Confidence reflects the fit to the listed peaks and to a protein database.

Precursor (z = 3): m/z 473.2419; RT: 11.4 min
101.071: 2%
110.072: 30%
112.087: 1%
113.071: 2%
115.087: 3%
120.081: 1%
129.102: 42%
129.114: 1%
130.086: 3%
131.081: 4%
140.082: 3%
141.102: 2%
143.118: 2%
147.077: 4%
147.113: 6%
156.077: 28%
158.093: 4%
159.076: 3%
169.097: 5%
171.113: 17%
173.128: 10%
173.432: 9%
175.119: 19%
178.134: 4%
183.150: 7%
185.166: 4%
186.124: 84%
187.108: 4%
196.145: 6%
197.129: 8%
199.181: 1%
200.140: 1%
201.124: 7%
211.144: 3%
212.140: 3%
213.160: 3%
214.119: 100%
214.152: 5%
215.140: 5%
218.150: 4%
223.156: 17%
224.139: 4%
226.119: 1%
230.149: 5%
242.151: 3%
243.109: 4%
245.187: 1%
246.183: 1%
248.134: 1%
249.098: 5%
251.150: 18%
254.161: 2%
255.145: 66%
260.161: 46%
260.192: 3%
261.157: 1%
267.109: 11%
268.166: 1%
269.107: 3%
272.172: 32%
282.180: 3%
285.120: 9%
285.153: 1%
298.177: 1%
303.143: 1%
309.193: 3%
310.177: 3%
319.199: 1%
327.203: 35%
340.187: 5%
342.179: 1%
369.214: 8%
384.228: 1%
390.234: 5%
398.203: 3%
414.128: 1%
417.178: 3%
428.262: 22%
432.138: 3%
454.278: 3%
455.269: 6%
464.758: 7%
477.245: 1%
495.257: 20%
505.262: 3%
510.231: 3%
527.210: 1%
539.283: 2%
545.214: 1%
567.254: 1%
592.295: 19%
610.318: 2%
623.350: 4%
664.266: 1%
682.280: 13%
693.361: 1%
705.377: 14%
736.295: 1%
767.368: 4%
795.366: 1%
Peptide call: HLSGDGDLKPIEH (almost certain, 99%)
PTMs: none
Elemental formula: C61H96N18O21
Error: +2.9 ppm
Cleavages seen: 9 of 12
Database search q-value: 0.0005
Measured neutral mass: 1416.704 Da
Order taken from the database: H1-L2, S3-D5
Interpreted peaks:
- 110.072: imm(H)
- 156.077: y1
- 223.156: a2
- 248.134: y4++
- 251.150: b2
- 267.109: y2-H2O
- 285.120: y2
- 398.203: y3
- 477.245: y4-H2O
- 495.257: y4
- 510.231: b5
- 567.254: b6
- 623.350: y5
- 664.266: b7-H2O
- 682.280: b7
- 767.368: a8
- 795.366: b8

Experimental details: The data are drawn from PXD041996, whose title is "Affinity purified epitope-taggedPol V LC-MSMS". Derived from Arabidopsis thaliana. RNA polymerase V was affinity purified from an Arabidopsis thaliana T87 cell line stably expressing FLAG-tagged NRPE1 and analysed by LC-MS/MS to confirm its subunit composition, supporting a cryo-EM structure of the Pol V elongation complex bound to KTF1. A single run was acquired. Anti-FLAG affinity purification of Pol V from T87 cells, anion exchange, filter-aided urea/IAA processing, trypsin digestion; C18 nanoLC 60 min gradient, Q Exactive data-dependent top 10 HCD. Conditions of this sample: strain: T87 cell line; material: cultured cells; genotype: stably expressing 3xFLAG-10xHis-NRPE1 and GFP; extract: anti-FLAG affinity purified Pol V complex; medium: JPL3 medium. Digestion enzyme: trypsin. These are HCD spectra acquired on Q Exactive.